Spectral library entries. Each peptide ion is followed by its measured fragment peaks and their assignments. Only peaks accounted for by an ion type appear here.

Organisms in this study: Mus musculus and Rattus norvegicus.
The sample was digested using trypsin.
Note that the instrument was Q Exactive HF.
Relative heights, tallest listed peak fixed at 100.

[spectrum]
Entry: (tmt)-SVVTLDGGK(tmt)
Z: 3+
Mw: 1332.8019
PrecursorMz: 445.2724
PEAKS
(115.050 | 2) internal GG
(145.060 | 5) internal DG-CO
(173.055 | 4) internal DG
(183.112 | 4) internal VT-H2O
(187.143 | 18) internal TL-CO
(201.122 | 4) internal VT
(215.138 | 6) internal TL
(217.151 | 4) y2++
(229.117 | 7) internal LD
(230.169 | 57) tag ion
(245.661 | 2) y3++
(289.205 | 20) a1
(317.200 | 79) b1
(330.164 | 6) internal TLD
(376.273 | 36) y1
(388.273 | 43) a2
(398.258 | 10) b2-H2O
(416.268 | 100) b2
(433.294 | 39) y2
(487.341 | 17) a3
(490.316 | 79) y3
(515.336 | 76) b3
(587.331 | 19) y4-H2O
(588.388 | 7) a4
(598.373 | 58) b4-H2O
(605.342 | 62) y4
(616.383 | 69) b4
(700.414 | 4) y5-H2O
(711.456 | 3) b5-H2O
(718.425 | 5) y5
(729.466 | 4) b5
(844.494 | 1) b6
Certainty: very strong

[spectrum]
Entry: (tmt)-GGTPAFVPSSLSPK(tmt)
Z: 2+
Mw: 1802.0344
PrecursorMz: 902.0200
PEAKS
(169.096 | 16) internal PA
(230.169 | 100) tag ion
(287.190 | 12) b1
(344.210 | 19) b2
(376.273 | 24) y1
(417.264 | 42) a3
(427.248 | 14) b3-H2O
(445.258 | 27) b3
(473.324 | 17) y2
(613.349 | 24) b5
(944.555 | 45) y7
(1330.717 | 18) b12
Certainty: very strong

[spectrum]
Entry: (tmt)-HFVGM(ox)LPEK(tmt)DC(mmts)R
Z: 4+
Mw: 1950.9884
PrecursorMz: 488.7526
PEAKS
(110.071 | 8) imm H
(112.087 | 4) imm R-NH3
(120.080 | 94) imm F
(158.092 | 8) y1-NH3
(175.118 | 17) y1
(184.117 | 6) b1++
(199.107 | 4) internal PE-CO
(205.063 | 5) internal GM(ox)
(227.101 | 2) internal PE
(230.169 | 93) tag ion
(257.651 | 10) b2++
(307.088 | 6) y2-NH3
(324.114 | 73) y2
(335.695 | 25) b4++
(339.232 | 28) a1
(341.502 | 2) y6+++
(367.227 | 100) b1
(409.213 | 12) b5++
(473.290 | 2) internal K(tmt)D
(486.300 | 12) a2
(511.749 | 52) y6++
(514.295 | 46) b2
(568.291 | 14) y7++
(602.330 | 4) internal EK(tmt)D
(613.361 | 7) b3
(638.319 | 35) y9-CH4SO++
(670.319 | 18) y9++
(670.384 | 16) b4
(699.382 | 22) internal PEK(tmt)D
(753.424 | 5) b5-CH4SO
(817.419 | 5) b5
(1022.486 | 4) y6
Certainty: very strong

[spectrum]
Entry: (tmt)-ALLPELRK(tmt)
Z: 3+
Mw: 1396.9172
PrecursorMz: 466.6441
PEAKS
(112.086 | 4) imm R-NH3
(199.107 | 8) internal PE-CO
(211.143 | 4) internal LP
(227.101 | 13) internal PE
(230.169 | 100) tag ion
(273.211 | 17) a1
(301.205 | 47) b1
(323.232 | 74) y3++
(340.185 | 4) internal LPE
(376.273 | 28) y1
(386.294 | 14) a2
(414.289 | 44) b2
(427.766 | 5) y5-NH3++
(436.280 | 5) y5++
(499.377 | 3) a3
(515.347 | 8) y2-NH3
(527.372 | 42) b3
(549.363 | 6) y7++
(628.431 | 6) y3-NH3
(725.471 | 5) a5
(753.466 | 33) b5
(757.466 | 3) y4-NH3
(854.525 | 6) y5-NH3
(871.552 | 5) y5
Certainty: very strong

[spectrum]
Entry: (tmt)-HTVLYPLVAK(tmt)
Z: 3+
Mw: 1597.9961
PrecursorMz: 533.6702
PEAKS
(110.071 | 7) imm H
(136.075 | 44) imm Y
(183.148 | 33) internal PL-CO
(211.143 | 23) internal PL
(225.635 | 3) b2-H2O++
(230.169 | 100) tag ion
(234.640 | 3) b2++
(284.175 | 7) b3++
(310.211 | 3) internal PLV
(339.232 | 11) a1
(340.716 | 16) b4++
(367.227 | 32) b1
(376.273 | 40) y1
(378.760 | 5) y5++
(422.247 | 11) b5++
(440.280 | 6) a2
(447.310 | 76) y2
(450.264 | 12) b2-H2O
(468.274 | 37) b2
(470.775 | 8) b6++
(539.347 | 7) a3
(546.378 | 60) y3
(549.331 | 11) b3-H2O
(567.342 | 39) b3
(652.429 | 5) a4
(659.461 | 17) y4
(662.420 | 2) b4-H2O
(680.425 | 59) b4
(756.513 | 33) y5
(815.492 | 5) a5
(843.487 | 29) b5
Certainty: very strong